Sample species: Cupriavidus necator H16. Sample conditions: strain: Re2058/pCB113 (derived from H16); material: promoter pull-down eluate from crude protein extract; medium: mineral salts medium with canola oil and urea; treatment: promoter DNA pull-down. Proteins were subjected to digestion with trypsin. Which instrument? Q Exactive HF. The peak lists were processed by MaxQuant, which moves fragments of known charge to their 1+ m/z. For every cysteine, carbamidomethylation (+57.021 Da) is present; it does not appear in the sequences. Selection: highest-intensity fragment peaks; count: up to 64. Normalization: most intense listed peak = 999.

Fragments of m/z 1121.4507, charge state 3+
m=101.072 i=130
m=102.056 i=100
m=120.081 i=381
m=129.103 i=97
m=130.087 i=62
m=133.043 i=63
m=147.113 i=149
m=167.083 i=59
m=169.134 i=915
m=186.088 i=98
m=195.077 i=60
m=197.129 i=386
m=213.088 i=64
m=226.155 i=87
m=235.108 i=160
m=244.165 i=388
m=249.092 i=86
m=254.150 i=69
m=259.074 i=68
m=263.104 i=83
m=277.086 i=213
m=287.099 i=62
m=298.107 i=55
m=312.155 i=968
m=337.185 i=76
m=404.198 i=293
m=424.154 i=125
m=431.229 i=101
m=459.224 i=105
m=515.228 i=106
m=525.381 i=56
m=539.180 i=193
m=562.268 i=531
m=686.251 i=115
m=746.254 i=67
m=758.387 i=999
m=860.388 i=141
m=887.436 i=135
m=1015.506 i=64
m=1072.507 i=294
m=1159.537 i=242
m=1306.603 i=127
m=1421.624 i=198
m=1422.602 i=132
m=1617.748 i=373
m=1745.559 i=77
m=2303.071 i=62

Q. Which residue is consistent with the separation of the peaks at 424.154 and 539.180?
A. The match is aspartate (D): gap 115.026, residue mass 115.027.

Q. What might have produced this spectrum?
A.
  M(ox)EFDFGQNDDDNDGEPVDFSGQEPVGTCPK | almost certain

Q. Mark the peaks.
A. 147.113 = y1 +K, 244.165 = y2 +P, 404.198 = y3 +C, 562.268 = y5 +GT, 758.387 = y7 +PV, 887.436 = y8 +E, 1015.506 = y9 +Q, 1072.507 = y10 +G, 1159.537 = y11 +S, 1306.603 = y12 +F, 1421.624 = y13 +D, 1617.748 = y15 +PV, 277.086 = b2 +M(ox)E, 424.154 = b3 +F, 539.180 = b4 +D, 686.251 = b5 +F, 1745.559 = b15, 129.103 = y1-H2O, 130.087 = y1-NH3, 226.155 = y2-H2O, 213.088 = b2-CH4SO, 259.074 = b2-H2O, 249.092 = a2, 169.134 = internal-PV-CO, 186.088 = internal-GQ, 197.129 = internal-PV, 235.108 = internal-FS, 254.150 = internal-PVG, 263.104 = internal-FD, 287.099 = internal-NDG, 312.155 = internal-PVD, 459.224 = internal-PVDF, 515.228 = internal-PVGTC, 101.072 = imm(Q), 102.056 = imm(E), 120.081 = imm(F), 133.043 = imm(C(cam))